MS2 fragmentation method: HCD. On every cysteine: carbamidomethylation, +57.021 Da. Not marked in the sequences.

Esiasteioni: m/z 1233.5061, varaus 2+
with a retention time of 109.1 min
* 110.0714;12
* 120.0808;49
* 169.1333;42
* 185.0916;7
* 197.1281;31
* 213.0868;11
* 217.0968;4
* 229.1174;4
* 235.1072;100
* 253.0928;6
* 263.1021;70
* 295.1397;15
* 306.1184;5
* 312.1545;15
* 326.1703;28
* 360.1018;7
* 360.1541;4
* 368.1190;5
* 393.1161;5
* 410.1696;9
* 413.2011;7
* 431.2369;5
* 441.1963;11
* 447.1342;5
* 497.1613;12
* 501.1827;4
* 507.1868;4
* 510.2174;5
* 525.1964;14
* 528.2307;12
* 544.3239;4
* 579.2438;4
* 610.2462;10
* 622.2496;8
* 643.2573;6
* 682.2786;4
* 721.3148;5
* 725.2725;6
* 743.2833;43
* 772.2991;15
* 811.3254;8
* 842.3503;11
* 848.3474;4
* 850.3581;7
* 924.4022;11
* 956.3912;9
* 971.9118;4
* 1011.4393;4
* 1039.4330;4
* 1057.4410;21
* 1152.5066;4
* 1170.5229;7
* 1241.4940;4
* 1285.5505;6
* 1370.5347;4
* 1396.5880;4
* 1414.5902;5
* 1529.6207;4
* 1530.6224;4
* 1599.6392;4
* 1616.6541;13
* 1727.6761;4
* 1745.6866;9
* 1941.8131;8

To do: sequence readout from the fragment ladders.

The precursor appears at m/z 1233.5061 with charge 2+; its neutral mass is 2464.998 Da.

y ions read from the C-terminal end; the starting point is water plus a proton (19.018):
y ion 743.2833: +724.2655 = residues left unassigned
y ion 842.3503: +99.0670 = V
y ion 956.3912: +114.0409 = N
y ion 1057.4410: +101.0498 = T
y ion 1170.5229: +113.0819 = L/I
y ion 1285.5505: +115.0276 = D
y ion 1414.5902: +129.0397 = E
y ion 1529.6207: +115.0305 = D
y ion 1616.6541: +87.0334 = S
y ion 1745.6866: +129.0325 = E
y ion 1941.8131: +196.1265 = a mass that would fit P + V
Last y ion to MH+: 524.19 = residues left unassigned

Stepping through the b ions from the N-terminus, beginning from a proton (1.007):
b2 263.1021: +262.0948 = a mass that would fit D + F, or M + M
b3 410.1696: +147.0675 = F
b4 525.1964: +115.0268 = D
b5 622.2496: +97.0532 = P
b6 721.3148: +99.0652 = V
b7 850.3581: +129.0433 = E

The steps fix [gap 262.0948]FDPVESDEDLTNV[gap 724.2655], where a mass stands for residues that they leave open. Read L as L or I.

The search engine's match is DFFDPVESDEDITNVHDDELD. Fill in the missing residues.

262.0948 Da is DF, whose residues add up to 262.095.
724.2655 Da is HDDELD, whose residues add up to 724.266.
Calculated mass 2465.003 Da; observed 2464.998 Da.

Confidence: near certain, 99%
Matched peaks:
H immonium: 110.0714
F immonium: 120.0808
internal-PV-CO: 169.1333
internal-DP-CO: 185.0916
internal-PV: 197.1281
internal-DP: 213.0868
y2-H2O: 229.1174
a2: 235.1072
internal-HD: 253.0928
b2: 263.1021
internal-DPV: 312.1545
internal-PVE: 326.1703
internal-DED: 360.1018
internal-FDP: 360.1541
internal-HDD: 368.1190
b3: 410.1696
internal-PVES: 413.2011
internal-DPVE: 441.1963
internal-SDED: 447.1342
internal-HDDE: 497.1613
b4-H2O: 507.1868
b4: 525.1964
internal-PVESD: 528.2307
b5: 622.2496
b6: 721.3148
y6-H2O: 725.2725
y6: 743.2833
y7: 842.3503
b7: 850.3581
y8: 956.3912
y9-H2O: 1039.4330
y9: 1057.4410
y10-H2O: 1152.5066
y10: 1170.5229
y11: 1285.5505
y12-H2O: 1396.5880
y12: 1414.5902
y13: 1529.6207
y13 isotope: 1530.6224
y14: 1616.6541
y15-H2O: 1727.6761
y15: 1745.6866
y17: 1941.8131